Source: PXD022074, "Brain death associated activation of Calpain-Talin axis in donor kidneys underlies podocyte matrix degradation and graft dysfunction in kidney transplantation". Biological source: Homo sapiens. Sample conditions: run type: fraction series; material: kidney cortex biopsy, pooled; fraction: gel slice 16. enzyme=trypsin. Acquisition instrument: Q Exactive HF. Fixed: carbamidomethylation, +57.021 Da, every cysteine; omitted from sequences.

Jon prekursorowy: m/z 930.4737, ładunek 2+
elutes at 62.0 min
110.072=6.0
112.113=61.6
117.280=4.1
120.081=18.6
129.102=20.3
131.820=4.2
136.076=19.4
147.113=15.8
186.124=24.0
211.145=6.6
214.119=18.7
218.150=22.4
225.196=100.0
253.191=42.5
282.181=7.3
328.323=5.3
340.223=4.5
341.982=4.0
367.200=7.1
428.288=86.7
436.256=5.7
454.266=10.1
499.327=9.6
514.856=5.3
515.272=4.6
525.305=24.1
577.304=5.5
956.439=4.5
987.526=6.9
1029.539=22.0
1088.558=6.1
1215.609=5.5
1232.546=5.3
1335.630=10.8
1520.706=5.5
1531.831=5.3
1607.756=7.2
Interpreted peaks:
* 112.113 = a1
* 129.102 = y1-H2O
* 147.113 = y1
* 211.145 = PL internal
* 218.150 = y2
* 225.196 = a2
* 253.191 = b2
* 282.181 = LAP internal
* 340.223 = b3
* 428.288 = y4
* 436.256 = b4-H2O
* 454.266 = b4
* 499.327 = y5
* 525.305 = b5
* 956.439 = b9-H2O
* 987.526 = y9
* 1088.558 = y10
* 1335.630 = y12
* 1520.706 = y14
* 1607.756 = y15
Best match: [+26.0157]-IISNASCTTNCLAPLAK
Estimated probability: 85%
Other contenders: nothing close
Mods: an acetaldehyde adduct on the N-terminus
Calculated monoisotopic mass: 1858.9281 Da
Precursor error: +2.5 ppm
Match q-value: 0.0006
Protein: Glyceraldehyde-3-phosphate dehydrogenase (GAPDH, P04406)
Order not shown by the fragments: I1-I2, S6-C7, T9-L12, P14-L15